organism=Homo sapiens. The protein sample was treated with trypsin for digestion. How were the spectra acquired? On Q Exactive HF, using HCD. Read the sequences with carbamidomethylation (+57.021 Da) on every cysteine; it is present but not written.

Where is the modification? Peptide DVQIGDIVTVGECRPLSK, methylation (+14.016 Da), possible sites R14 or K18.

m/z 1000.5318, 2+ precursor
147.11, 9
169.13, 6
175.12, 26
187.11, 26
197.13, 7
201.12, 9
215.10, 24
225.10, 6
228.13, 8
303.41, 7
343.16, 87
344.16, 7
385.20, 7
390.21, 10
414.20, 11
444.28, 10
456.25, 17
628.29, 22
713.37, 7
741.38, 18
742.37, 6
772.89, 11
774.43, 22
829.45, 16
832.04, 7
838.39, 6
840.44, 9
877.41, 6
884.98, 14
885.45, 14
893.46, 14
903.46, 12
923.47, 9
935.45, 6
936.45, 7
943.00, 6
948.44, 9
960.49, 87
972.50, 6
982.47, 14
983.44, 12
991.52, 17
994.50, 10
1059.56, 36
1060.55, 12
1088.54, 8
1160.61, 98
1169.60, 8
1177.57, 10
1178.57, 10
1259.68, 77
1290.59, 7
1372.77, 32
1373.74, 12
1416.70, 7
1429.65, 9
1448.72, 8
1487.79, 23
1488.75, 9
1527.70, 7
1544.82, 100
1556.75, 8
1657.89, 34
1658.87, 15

The site is R14: DVQIGDIVTVGECR[Methyl]PLSK. A fit to y1 at 147.11, y4 at 444.28 and b14 at 1556.75 is obtained with R14 and not with K18.

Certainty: 85%
Peak annotations:
1544.82,y14
1160.61,y10
960.49,y8
343.16,b3
1259.68,y11
1059.56,y9
1657.89,y15
1372.77,y12
187.11,a2
215.10,b2
1487.79,y13
628.29,b6
774.43,y6
741.38,b7
991.52,parent-18^2+
456.25,b4
829.45,y15^2+
884.98,y16-17^2+
893.46,y16^2+
885.45,y7-18
903.46,y7
414.20,int QIGD
444.28,y4
147.11,y1
923.47,b9-18
840.44,b8
201.12,int VT
1556.75,b14
228.13,int VQ
943.00,y17^2+